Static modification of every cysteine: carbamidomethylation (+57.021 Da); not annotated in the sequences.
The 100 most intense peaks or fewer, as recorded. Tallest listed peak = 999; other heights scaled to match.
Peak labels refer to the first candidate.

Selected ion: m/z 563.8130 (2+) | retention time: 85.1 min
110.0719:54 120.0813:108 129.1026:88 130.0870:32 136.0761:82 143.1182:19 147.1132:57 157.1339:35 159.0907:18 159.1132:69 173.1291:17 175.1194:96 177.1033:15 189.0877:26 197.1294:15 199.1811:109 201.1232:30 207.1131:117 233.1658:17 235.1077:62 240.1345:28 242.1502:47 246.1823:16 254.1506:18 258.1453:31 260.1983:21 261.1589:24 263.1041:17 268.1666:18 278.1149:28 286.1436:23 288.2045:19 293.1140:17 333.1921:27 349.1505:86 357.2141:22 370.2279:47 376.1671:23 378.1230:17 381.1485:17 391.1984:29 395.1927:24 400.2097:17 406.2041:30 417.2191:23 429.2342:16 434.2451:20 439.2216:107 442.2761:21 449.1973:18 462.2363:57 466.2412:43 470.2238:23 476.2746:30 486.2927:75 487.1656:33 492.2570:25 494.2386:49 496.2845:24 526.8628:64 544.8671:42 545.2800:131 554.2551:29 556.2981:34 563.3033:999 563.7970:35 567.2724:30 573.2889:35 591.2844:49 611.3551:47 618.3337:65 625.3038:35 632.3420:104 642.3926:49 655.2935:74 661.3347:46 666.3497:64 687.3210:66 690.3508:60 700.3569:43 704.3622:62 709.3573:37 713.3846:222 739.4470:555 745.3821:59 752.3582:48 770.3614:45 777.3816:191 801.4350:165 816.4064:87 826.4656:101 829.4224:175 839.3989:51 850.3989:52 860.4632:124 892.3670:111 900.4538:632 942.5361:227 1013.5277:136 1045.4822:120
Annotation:
- 129.10: y1-H2O
- 130.09: y1-NH3
- 136.08: imm. Y
- 147.11: y1
- 199.18: a2
- 258.15: y2-H2O
- 349.15: AYN internal
- 391.20: YNI internal
- 406.20: y6-H2O++
- 439.22: y3
- 462.24: LAYN internal
- 666.35: y5
- 829.42: y6
- 900.45: y7
- 1013.53: y8
Candidates:
#1 LLAYNIYEK [0.99]
PTMs: none | Chemical formula: C54H83N11O15 | Monoisotopic mass: 1125.6070 Da | Explained intensity: 23% | Backbone bonds with an ion: 6 of 8 | Species: Toxoplasma gondii | Precursor neutral mass: 1125.611 Da | Stretches of unproven order: N5-I6, Y7-E8

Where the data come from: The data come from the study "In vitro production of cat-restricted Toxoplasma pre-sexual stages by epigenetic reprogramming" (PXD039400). The study's record names Homo sapiens and Toxoplasma gondii RH. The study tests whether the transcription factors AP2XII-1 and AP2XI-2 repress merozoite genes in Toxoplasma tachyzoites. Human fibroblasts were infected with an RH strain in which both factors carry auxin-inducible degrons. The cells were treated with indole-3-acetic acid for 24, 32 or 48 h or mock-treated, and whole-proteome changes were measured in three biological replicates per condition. Sample conditions: strain: RH AP2XII-1 mAID / AP2XI-2 mAID; material: infected human foreskin fibroblast cells; genotype: AP2XII-1 and AP2XI-2 conditional double knockdown (auxin-inducible degron); treatment: indole-3-acetic acid (AP2 depletion); time: 48 h; medium: DMEM with 10% fetal bovine serum. Digestion of the proteins employed trypsin. Spectra from Q Exactive HF.